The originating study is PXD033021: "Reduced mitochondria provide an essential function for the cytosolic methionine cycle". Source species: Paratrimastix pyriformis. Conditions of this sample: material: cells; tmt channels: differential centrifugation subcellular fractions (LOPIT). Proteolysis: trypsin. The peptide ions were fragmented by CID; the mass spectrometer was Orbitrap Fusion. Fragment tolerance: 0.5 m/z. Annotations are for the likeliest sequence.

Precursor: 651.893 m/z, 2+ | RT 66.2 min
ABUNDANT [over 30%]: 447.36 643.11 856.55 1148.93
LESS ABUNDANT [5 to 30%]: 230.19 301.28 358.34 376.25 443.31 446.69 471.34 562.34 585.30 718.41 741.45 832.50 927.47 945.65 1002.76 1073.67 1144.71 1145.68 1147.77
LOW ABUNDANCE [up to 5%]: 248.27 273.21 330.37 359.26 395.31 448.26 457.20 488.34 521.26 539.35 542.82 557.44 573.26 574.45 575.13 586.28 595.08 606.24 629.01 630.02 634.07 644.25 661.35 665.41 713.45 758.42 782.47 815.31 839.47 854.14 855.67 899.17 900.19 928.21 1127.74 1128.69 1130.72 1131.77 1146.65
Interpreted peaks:
- b7, 856.55
- y2, 447.36
- precursor-H2O++, 643.11
- y6, 832.50
- y3, 562.34
- b3, 471.34
- y8, 1002.76
- b4, 585.30
- y5, 718.41
- b2, 358.34
- a3, 443.31
- b6, 741.45
- y7, 945.65
- y1, 376.25
- b1, 301.28
- b8, 927.47
- y2 isotope, 448.26
- a6, 713.45
- b7-NH3, 839.47
- b4 isotope, 586.28
- a1, 273.21
Peptide: (tmt)-AGINGVDAK(tmt) (99%)
PTMs: a TMT 6/10/11-plex tag on the N-terminus and a TMT 6/10/11-plex tag on K9
Molecular formula: C51[13C]8H101N13[15N]2O17
Intensity explained: 71%
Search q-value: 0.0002
Source protein: 60S ribosomal protein L13 (PAPYR_9281, A0ABQ8UEC2)
Location: 83-91
Taxon: Paratrimastix pyriformis
Neutral mass: 1301.771 Da
Order not shown by the fragments: G5-V6